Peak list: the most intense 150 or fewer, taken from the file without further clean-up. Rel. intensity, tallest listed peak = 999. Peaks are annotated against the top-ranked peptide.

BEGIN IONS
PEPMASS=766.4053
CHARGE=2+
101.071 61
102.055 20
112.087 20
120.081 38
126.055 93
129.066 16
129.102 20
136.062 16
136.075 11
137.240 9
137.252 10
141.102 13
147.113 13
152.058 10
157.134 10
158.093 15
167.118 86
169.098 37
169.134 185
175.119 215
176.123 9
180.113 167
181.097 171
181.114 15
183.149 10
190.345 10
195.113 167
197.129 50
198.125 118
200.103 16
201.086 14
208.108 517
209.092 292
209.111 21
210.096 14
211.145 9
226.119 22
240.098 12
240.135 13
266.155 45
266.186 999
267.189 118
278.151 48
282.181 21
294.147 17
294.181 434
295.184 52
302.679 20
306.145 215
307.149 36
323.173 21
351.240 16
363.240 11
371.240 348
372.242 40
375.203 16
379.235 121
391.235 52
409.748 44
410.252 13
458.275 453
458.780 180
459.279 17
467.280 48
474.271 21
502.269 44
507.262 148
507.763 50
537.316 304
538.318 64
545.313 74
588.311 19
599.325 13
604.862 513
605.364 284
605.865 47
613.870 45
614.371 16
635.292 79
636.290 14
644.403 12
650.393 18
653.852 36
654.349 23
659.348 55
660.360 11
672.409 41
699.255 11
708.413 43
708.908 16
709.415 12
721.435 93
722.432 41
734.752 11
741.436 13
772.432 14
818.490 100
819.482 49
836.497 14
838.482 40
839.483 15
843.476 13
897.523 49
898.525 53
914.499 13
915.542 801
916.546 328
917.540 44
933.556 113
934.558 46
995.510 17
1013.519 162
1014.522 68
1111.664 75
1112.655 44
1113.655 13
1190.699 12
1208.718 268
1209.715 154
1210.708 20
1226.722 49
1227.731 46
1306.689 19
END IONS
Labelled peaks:
175.119 → y1 +R
371.240 → y3 +PV
635.292 → y5 +PS(ph)
1013.519 → y9
507.262 → y9 2+
1306.689 → y12 +PPV
653.852 → y12 2+
226.119 → b2 +QP
323.173 → b3 +P
897.523 → b9
158.093 → y1-NH3
537.316 → y5-H3PO4
650.393 → y6-H3PO4
721.435 → y7-H3PO4
818.490 → y8-H3PO4
409.748 → y8-H3PO4 2+
915.542 → y9-H3PO4
995.510 → y9-H2O
458.275 → y9-H3PO4 2+
1111.664 → y11-H3PO4
1208.718 → y12-H3PO4
604.862 → y12-H3PO4 2+
208.108 → b2-H2O
209.092 → b2-NH3
306.145 → b3-NH3
502.269 → b5-NH3
599.325 → b6-NH3
101.071 → a1
198.125 → a2
141.102 → int(PA-CO)
167.118 → int(PP-CO)
169.098 → int(PA)
169.134 → int(PV-CO)
183.149 → int(LP-CO)
195.113 → int(PP)
197.129 → int(PV)
211.145 → int(LP)
282.181 → int(PAL)
294.181 → int(PPV)
379.235 → int(PPAL)
391.235 → int(PPPV)
112.087 → immonium R-NH3
176.123 → y1 iso1
209.111 → b2-H2O iso1
210.096 → b2-NH3 iso1
295.184 → int(PPV) iso1
307.149 → b3-NH3 iso1
372.242 → y3 iso1
410.252 → y8-H3PO4 2+ iso1
458.780 → y9-H3PO4 2+ iso1
459.279 → y9-H3PO4 2+ iso2
507.763 → y9 2+ iso1
538.318 → y5-H3PO4 iso1
605.364 → y12-H3PO4 2+ iso1
605.865 → y12-H3PO4 2+ iso2
636.290 → y5 iso1
654.349 → y12 2+ iso1
722.432 → y7-H3PO4 iso1
898.525 → b9 iso1
916.546 → y9-H3PO4 iso1
1014.522 → y9 iso1
1209.715 → y12-H3PO4 iso1
1210.708 → y12-H3PO4 iso2
Best match: QPPPVPPALPS(ph)PVR
Probability: 99%
PTMs: phosphorylation on S11
Precursor error: +0.1 ppm
Matched intensity: 73%
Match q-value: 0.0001
Source protein: Vacuolar protein sorting-associated protein Vps5 (NCU04137, F5HEM8)
Position in protein: 147-160
Species: Neurospora crassa
Stretches of unproven order: Q1-P2, P4-V5, P6-L9, P10-S11, P12-V13

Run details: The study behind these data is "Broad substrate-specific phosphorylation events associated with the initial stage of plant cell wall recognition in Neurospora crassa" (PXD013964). Sample: Neurospora crassa. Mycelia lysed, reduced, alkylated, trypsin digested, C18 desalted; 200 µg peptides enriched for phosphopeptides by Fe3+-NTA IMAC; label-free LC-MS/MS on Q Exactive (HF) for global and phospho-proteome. Protein cleavage by trypsin.